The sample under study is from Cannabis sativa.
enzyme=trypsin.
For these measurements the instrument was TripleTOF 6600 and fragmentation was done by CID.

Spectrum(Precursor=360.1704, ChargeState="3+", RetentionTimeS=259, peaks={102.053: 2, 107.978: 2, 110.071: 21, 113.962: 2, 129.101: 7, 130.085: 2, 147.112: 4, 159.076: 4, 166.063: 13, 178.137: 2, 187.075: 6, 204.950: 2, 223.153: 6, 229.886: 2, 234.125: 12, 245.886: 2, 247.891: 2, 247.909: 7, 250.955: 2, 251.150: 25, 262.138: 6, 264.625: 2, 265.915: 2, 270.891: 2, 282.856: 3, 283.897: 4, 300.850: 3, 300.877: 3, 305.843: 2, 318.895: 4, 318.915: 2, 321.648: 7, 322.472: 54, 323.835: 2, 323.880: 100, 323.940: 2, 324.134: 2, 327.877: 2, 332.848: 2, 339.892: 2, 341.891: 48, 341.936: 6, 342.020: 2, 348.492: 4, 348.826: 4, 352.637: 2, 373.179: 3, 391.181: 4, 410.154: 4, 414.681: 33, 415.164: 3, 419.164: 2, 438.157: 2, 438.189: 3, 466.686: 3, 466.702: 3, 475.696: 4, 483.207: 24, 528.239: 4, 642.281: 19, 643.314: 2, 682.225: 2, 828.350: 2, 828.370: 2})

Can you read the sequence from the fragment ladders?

Converting the precursor at m/z 360.1704 (3+) to neutral mass gives 1077.489 Da.

Take water plus a proton (19.018) as the start and read the y series from the C-terminus:
y1 147.112: +128.094 = K
y2 262.138: +115.026 = D
y3 391.181: +129.043 = E
y4 528.239: +137.058 = H
y(n) 642.281: +114.042 = a mass that would fit N, or G + G
y(n) 828.350: +186.069 = a gap that may be W, or A + D, or E + G (this step gives no order)
Beyond the last y ion, up to the whole peptide (MH+): 250.15 = a gap that may be H + L/I (this step gives no order)

Together the steps give <250.15><186.069><114.042>HEDK, with each open stretch written as its mass.

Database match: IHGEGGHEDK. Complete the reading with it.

250.15: IH, 250.143 by calculation
186.069: GE, 186.064 by calculation
114.042: GG, 114.043 by calculation
Total: 1077.484 Da calculated, 1077.489 Da from the precursor.

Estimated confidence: 99%
Peak identities: {"immonium H": 110.07, "y1-H2O": 129.10, "y1-NH3": 130.09, "y1": 147.11, "a2": 223.15, "b2": 251.15, "y2": 262.14, "y4^2": 264.63, "y6^2": 321.65, "y9^3": 322.47, "y3-H2O": 373.18, "y3": 391.18, "y8^2": 414.68, "b9^2": 466.70, "y9^2": 483.21, "y4": 528.24, "y6": 642.28, "y8": 828.35}